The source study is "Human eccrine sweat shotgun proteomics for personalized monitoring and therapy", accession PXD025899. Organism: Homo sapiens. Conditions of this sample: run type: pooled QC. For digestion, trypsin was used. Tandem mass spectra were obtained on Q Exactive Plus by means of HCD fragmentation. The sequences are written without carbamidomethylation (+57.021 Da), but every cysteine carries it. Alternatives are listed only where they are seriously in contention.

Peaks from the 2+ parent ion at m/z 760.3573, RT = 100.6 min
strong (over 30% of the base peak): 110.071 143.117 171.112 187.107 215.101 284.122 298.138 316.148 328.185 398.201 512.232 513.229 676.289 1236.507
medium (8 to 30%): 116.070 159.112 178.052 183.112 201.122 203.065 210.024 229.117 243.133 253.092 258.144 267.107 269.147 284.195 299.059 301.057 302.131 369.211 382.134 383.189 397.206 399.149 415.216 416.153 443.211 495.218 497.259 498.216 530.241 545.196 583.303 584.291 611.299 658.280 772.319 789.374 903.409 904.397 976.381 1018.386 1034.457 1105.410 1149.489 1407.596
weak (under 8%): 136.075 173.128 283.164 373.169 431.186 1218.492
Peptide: LGLSDMNLYDHEL (99%)
Chemical formula: C66H102N16O23S
Mass error: -1.6 ppm
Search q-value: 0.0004
Protein match: Bleomycin hydrolase (BLMH, Q13867)
Precursor neutral mass: 1518.700 Da
Assignments: imm H = 110.071; imm Y = 136.075; a2 = 143.117; b2 = 171.112; y2-18 = 243.133; internal-GLS = 258.144; b3 = 284.195; internal-LSD-18 = 298.138; internal-LSD = 316.148; internal-GLSD = 373.169; internal-DHE = 382.134; y3 = 398.201; internal-YDH = 416.153; y7-18^2 = 443.211; y4-18 = 495.218; y4 = 513.229; internal-YDHE = 545.196; y5-18 = 658.280; y5 = 676.289; y6 = 789.374; y7 = 903.409; y8 = 1034.457; y9 = 1149.489; y10-18 = 1218.492; y10 = 1236.507